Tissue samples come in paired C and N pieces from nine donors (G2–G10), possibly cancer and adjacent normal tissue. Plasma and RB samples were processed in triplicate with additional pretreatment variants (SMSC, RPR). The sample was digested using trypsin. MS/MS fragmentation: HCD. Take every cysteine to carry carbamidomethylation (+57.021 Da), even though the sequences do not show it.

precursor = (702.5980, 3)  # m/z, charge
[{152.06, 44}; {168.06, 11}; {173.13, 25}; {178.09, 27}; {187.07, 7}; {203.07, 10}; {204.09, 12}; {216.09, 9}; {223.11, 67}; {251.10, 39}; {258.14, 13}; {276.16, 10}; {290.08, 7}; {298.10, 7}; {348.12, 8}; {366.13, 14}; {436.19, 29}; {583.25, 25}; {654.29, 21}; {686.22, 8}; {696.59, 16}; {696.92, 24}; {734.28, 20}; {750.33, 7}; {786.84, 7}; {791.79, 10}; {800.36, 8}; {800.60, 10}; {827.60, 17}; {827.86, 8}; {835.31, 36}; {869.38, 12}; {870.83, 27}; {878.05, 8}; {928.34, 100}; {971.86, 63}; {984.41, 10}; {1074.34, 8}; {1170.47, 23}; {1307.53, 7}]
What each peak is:
| m/z | ion |
|---|---|
| 276.16 | y2 +EK |
| 436.19 | y3 +C |
| 583.25 | y4 +F |
| 654.29 | y5 +A |
| 869.38 | y7 +SQ |
| 984.41 | y8 +D |
| 1170.47 | y10 +GE |
| 1307.53 | y11 +H |
| 734.28 | y12(2+) +C |
| 791.79 | y13(2+) +D |
| 835.31 | y14(2+) +S |
| 870.83 | y15(2+) +A |
| 928.34 | y16(2+) +D |
| 971.86 | y17(2+) +S |
| 251.10 | b2 +YS |
| 366.13 | b3 +D |
| 258.14 | y2-H2O |
| 348.12 | b3-H2O |
| 223.11 | a2 |
| 696.59 | parent-H2O(3+) |
| 696.92 | parent-NH3(3+) |
| 187.07 | int DA |
| 203.07 | int SD |
| 290.08 | int CE |
| 298.10 | int CH |
Top candidate: YSDASDCHGEDSQAFCEK [very high]
Calculated mass: 2104.7738 Da
Share of listed intensity explained: 74%
Backbone bonds with an ion: 14 of 17
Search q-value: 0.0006
Order taken from the database: G9-E10, S12-Q13, E17-K18